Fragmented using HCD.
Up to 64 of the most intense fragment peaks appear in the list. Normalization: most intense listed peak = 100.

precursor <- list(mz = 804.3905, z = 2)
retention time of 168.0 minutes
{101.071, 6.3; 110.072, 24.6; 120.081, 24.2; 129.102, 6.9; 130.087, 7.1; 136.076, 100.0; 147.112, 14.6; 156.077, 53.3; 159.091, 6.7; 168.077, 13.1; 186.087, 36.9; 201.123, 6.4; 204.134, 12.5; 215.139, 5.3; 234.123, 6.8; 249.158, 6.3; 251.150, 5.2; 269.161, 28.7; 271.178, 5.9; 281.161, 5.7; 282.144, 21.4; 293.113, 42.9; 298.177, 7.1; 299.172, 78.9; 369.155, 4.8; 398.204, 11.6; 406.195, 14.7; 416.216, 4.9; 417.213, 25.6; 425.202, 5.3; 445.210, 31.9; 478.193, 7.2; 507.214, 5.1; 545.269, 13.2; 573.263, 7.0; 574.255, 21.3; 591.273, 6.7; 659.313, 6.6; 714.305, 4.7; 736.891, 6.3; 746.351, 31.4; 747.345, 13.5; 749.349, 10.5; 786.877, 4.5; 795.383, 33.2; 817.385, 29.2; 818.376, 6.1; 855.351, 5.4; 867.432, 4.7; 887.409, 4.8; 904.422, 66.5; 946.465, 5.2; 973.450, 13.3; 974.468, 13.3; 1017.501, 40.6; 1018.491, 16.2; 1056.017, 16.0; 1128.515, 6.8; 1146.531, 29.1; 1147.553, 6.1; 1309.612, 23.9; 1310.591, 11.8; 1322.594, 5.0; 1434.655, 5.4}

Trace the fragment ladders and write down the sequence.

The uncharged mass of the precursor at m/z 804.3905 (2+) is 1606.766 Da.

Stepping through the y ions from the C-terminus, beginning from water plus a proton (19.018):
y1 156.077: +137.059 = H
y2 269.161: +113.084 = L/I
y3 398.204: +129.043 = E
y4 545.269: +147.065 = F
y5 659.313: +114.044 = N
y6 746.351: +87.038 = S
y7 817.385: +71.034 = A
y8 904.422: +87.037 = S
y9 1017.501: +113.079 = L/I
y10 1146.531: +129.030 = E
y11 1309.612: +163.081 = Y
Intact peptide (MH+) less the final y ion: 298.16 = a gap of unknown composition

b series, read from the N-terminus, starting from a proton (1.007):
b2 186.087: +185.080 = tentatively A + N, or G + Q, order unknown
b3 299.172: +113.085 = L/I
b5 591.273: +292.101 = tentatively E + Y, order unknown

Combined: [gap 185.080]LYELSASNFELH. These steps give only the mass of each gap. Any L could be I.

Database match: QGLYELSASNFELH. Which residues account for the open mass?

185.080: QG, 185.080 by calculation
Whole peptide: calculated 1606.763 Da, measured 1606.766.

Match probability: 0.99
Fragment matches: 101.071: a1, 110.072: immonium H, 120.081: immonium F, 136.076: immonium Y, 156.077: y1, 168.077: b2-H2O, 186.087: b2, 201.123: internal-LS, 251.150: y2-H2O, 269.161: y2, 271.178: a3, 281.161: b3-H2O, 282.144: b3-NH3, 293.113: internal-YE, 299.172: b3, 398.204: y3, 406.195: internal-LYE, 445.210: b4-NH3, 478.193: internal-SNFE, 545.269: y4, 573.263: b5-H2O, 574.255: b5-NH3, 591.273: b5, 659.313: y5, 746.351: y6, 795.383: precursor-H2O²⁺, 817.385: y7, 904.422: y8, 1017.501: y9, 1128.515: y10-H2O, 1146.531: y10, 1309.612: y11, 1322.594: b12-NH3